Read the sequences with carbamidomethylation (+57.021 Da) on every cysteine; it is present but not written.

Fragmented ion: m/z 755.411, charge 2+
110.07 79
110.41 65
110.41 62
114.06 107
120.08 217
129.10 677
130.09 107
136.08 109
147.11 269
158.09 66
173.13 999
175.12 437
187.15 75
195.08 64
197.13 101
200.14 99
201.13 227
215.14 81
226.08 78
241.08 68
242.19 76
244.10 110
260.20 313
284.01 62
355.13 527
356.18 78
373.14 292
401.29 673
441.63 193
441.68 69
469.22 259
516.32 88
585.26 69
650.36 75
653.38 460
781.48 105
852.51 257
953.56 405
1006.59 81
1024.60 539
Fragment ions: 175.12 (y1); 401.29 (y3); 516.32 (y4); 653.38 (y5); 781.48 (y6); 852.51 (y7); 953.56 (y8); 1024.60 (y9); 373.14 (b3); 158.09 (y1-NH3); 1006.59 (y9-H2O); 241.08 (b2-H2O); 355.13 (b3-H2O); 200.14 (int. AK); 226.08 (int. EN-H2O); 244.10 (int. EN); 110.07 (imm H)
Candidate peptides:
- EENLATAKHDLLR: 99%
Modifications: none; Molecular formula: C64H108N20O22; Explained intensity: 50%; Protein: Leucine zipper transcription factor-like protein 1 (LZTFL1, Q9NQ48); Residues: 237-249; Observed mass: 1508.807 Da; Order taken from the database: E1-N3

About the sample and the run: The sample was taken from Homo sapiens. Acquired with HCD fragmentation.